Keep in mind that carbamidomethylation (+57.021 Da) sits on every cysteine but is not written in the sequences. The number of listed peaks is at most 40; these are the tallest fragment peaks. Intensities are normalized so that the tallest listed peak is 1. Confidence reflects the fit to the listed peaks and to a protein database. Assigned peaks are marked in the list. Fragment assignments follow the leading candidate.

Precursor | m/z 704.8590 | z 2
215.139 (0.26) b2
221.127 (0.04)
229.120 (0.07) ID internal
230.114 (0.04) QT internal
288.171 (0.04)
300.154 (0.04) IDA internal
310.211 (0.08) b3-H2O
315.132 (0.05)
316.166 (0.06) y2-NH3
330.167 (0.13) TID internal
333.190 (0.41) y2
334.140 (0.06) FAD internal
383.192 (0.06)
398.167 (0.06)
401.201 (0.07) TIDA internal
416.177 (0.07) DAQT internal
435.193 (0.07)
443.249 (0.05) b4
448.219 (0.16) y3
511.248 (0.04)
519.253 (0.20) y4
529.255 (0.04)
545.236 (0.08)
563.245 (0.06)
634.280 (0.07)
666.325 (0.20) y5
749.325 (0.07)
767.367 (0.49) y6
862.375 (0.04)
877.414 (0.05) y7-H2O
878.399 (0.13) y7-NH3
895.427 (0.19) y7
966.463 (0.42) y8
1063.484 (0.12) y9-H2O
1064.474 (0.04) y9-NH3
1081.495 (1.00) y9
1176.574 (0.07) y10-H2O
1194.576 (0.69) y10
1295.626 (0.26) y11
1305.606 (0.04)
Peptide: ITIDAQTFADWK (confidence 0.99)
Elemental formula: C65H97N15O20; Monoisotopic mass: 1407.7034 Da; Error: +0.0 ppm; Bonds covered: 10 of 11; Protein match: Alpha-galactosidase (LOC110529695, A0A060X3E5); Observed mass: 1407.703 Da; Order taken from the database: W11-K12

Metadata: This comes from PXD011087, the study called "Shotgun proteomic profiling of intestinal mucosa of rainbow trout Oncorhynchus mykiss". Material from Oncorhynchus mykiss was analysed. The sample: material: posterior intestinal mucosa; treatment: Yersinia ruckeri biotype 2 (A7959-11) bath exposure; time: 3 days post exposure; extract: FASP tryptic digest. Digestion of the proteins employed trypsin. Measured on TripleTOF 5600.